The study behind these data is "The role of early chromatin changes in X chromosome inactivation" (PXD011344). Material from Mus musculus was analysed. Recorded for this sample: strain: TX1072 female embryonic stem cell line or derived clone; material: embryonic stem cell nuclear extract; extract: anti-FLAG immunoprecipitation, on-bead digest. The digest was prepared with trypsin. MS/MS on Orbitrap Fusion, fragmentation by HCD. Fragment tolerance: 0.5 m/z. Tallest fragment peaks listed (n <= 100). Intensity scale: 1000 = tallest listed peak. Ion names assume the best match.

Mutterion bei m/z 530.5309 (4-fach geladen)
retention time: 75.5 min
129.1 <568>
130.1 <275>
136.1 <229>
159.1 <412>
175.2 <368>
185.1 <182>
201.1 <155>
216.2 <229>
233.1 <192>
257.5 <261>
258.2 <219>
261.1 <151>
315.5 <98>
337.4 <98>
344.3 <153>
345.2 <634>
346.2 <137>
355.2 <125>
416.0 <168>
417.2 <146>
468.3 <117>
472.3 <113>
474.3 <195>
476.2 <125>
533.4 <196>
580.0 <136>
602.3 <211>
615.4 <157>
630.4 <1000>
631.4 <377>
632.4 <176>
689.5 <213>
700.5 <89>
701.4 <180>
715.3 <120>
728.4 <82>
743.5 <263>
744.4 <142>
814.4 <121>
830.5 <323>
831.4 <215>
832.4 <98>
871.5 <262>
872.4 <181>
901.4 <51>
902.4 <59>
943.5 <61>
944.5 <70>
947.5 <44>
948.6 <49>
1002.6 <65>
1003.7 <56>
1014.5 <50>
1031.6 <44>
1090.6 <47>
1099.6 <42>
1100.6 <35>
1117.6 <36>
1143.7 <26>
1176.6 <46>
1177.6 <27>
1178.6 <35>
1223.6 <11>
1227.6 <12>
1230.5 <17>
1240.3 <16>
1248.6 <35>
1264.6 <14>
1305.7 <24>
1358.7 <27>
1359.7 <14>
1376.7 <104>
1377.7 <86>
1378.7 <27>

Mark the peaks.
m/z 136.1: Imm-Y
m/z 159.1: Imm-W
m/z 175.2: y1
m/z 216.2: b2
m/z 345.2: y3
m/z 416.0: b8++
m/z 472.3: b9++
m/z 476.2: b4
m/z 580.0: y11-H2O++
m/z 602.3: a6
m/z 630.4: y5
m/z 631.4: y5 isotope
m/z 701.4: b7
m/z 743.5: y6
m/z 744.4: y6 isotope
m/z 814.4: y7
m/z 830.5: b8
m/z 831.4: b8 isotope
m/z 871.5: y8
m/z 872.4: y8 isotope
m/z 943.5: b9
m/z 1002.6: y9
m/z 1099.6: b11-H2O
m/z 1100.6: b11-H2O isotope
m/z 1117.6: b11
m/z 1176.6: y11
m/z 1177.6: y11 isotope
m/z 1248.6: b12
m/z 1305.7: b13
m/z 1358.7: b14-H2O
m/z 1376.7: b14
m/z 1377.7: b14 isotope

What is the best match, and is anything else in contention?
1) SKPYPGAELSSMGAIVWAVR, almost certain

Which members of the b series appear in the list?
b2, b4, b7, b8, b9, b11, b12, b13 and b14.

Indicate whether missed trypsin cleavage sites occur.
The peptide contains none.

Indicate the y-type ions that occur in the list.
y1, y3, y5, y6, y7, y8, y9 and y11.